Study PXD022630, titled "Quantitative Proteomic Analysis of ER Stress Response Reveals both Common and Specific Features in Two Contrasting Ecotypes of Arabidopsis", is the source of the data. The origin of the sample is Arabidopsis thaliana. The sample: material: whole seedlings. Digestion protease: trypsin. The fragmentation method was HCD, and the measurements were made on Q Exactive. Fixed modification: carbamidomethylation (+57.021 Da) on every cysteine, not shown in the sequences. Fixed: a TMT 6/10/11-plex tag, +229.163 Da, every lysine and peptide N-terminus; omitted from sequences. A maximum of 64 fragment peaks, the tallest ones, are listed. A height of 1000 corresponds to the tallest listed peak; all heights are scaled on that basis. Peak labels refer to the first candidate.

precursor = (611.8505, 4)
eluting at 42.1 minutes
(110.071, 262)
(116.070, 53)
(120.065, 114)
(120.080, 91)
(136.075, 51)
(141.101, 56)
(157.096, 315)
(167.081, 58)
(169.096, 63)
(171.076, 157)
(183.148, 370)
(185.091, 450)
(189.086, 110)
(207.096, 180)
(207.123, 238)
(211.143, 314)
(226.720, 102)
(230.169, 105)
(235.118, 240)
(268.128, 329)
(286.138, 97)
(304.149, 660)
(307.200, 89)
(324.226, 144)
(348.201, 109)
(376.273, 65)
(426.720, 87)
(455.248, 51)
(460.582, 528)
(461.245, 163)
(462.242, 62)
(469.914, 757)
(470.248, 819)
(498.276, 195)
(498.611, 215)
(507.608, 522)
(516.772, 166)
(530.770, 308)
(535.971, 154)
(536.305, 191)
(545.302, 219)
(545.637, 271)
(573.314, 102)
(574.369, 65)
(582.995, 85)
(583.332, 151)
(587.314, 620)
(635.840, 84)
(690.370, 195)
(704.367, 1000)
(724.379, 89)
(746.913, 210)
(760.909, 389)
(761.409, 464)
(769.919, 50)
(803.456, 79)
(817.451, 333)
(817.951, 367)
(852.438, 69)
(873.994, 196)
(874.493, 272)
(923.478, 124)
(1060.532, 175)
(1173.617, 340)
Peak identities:
imm. H: 110.071
y1: 120.065
AP-CO internal: 141.101
PS-CO internal: 157.096
PS-H2O internal: 167.081
AP internal: 169.096
LP-CO internal: 183.148
PS internal: 185.091
y2-H2O: 189.086
y2: 207.096
PH-CO internal: 207.123
LP internal: 211.143
intact tag: 230.169
PH internal: 235.118
y3-H2O: 286.138
y3: 304.149
ILP internal: 324.226
HLP internal: 348.201
b5²⁺: 426.720
b6²⁺: 462.242
b10³⁺: 469.914
b10³⁺+i: 470.248
b11³⁺: 507.608
b7²⁺: 530.770
b12³⁺: 545.302
b12³⁺+i: 545.637
PHLIL internal: 574.369
b13³⁺: 582.995
b13³⁺+i: 583.332
b9²⁺: 635.840
b10²⁺: 704.367
b4: 724.379
b11²⁺: 760.909
b11²⁺+i: 761.409
b12²⁺: 817.451
b12²⁺+i: 817.951
b5: 852.438
b13²⁺: 873.994
b13²⁺+i: 874.493
b6: 923.478
b7: 1060.532
b8: 1173.617
Putative IDs:
* LEDHQAHLPHLILPLLAPST	0.99
PTMs: only the fixed ones; Chemical formula: C110[13C]4H183N28[15N]O30; Calculated monoisotopic mass: 2443.3790 Da; Error: -2.5 ppm; Bonds covered: 13 of 19; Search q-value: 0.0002